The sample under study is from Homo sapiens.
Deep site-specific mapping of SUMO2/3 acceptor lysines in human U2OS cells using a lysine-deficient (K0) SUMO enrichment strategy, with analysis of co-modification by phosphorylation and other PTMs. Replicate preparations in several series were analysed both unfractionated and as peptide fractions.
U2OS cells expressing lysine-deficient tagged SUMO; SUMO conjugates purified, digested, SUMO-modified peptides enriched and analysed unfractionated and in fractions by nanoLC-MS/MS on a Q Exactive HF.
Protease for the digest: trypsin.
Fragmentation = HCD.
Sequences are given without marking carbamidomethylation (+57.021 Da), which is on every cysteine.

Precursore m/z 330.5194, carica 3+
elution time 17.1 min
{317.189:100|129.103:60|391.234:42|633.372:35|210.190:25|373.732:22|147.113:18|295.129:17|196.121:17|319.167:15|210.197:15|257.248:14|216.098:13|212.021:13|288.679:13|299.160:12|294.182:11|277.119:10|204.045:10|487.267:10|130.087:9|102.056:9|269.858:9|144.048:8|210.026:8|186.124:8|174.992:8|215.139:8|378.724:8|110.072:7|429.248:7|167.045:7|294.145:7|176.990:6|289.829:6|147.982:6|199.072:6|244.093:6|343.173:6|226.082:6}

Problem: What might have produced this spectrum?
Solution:
* NEIGGKPFK: confident

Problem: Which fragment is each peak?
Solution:
317.19  y6++
129.10  y1-H2O
391.23  y3
633.37  y6
373.73  y7++
147.11  y1
196.12  y3++
216.10  a2
288.68  y5++
294.18  y2
130.09  y1-NH3
102.06  immonium E
186.12  int. GK
429.25  y8-H2O++
244.09  b2
226.08  b2-H2O